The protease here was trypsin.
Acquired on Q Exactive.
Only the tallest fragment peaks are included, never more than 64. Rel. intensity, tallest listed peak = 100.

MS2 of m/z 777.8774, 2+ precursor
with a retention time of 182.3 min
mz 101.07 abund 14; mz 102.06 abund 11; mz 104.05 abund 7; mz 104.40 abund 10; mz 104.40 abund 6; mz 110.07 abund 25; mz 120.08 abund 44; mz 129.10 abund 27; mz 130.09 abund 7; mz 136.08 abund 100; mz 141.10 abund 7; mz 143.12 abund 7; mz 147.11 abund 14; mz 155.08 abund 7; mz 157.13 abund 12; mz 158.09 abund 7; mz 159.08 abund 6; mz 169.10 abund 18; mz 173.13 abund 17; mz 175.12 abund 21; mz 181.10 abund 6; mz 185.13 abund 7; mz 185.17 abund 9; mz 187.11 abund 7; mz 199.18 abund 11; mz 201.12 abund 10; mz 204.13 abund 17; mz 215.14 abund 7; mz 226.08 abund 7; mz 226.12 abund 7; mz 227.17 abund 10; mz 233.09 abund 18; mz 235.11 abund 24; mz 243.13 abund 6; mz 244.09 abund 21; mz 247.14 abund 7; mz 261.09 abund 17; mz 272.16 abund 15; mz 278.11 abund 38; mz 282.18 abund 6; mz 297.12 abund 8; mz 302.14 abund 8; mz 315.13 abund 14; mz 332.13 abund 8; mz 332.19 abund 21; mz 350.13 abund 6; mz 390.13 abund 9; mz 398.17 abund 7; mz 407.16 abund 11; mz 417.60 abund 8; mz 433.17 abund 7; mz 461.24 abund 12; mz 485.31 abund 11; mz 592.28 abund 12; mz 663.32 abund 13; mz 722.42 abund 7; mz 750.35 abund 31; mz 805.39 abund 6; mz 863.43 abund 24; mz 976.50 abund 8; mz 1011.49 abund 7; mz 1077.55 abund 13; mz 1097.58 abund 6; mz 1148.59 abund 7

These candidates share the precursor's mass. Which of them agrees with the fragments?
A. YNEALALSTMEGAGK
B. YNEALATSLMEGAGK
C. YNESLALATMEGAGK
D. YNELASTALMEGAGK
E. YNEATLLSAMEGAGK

YNEATLLSAMEGAGK, candidate E. b and y ions matched: 9 for A, 9 for B, 8 for C, 8 for D and 12 for E.

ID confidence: secure, 99%
Labelled peaks: imm E at 102.06, imm M at 104.05, y1-H2O+ at 129.10, y1-NH3+ at 130.09, imm Y at 136.08, y1+ at 147.11, internal-SA at 159.08, internal-LS-CO at 173.13, y2-NH3+ at 187.11, internal-LL-CO at 199.18, internal-LS at 201.12, y2+ at 204.13, internal-TL at 215.14, internal-NE-H2O at 226.08, internal-LL at 227.17, internal-NE at 244.09, b2-NH3+ at 261.09, internal-LSA at 272.16, b2+ at 278.11, internal-NEA-H2O at 297.12, internal-EAT at 302.14, internal-NEA at 315.13, internal-AME at 332.13, y4+ at 332.19, b3-NH3+ at 390.13, b3+ at 407.16, y5+ at 461.24, y6+ at 592.28, y7+ at 663.32, y8+ at 750.35, y9+ at 863.43, y11+ at 1077.55, y12+ at 1148.59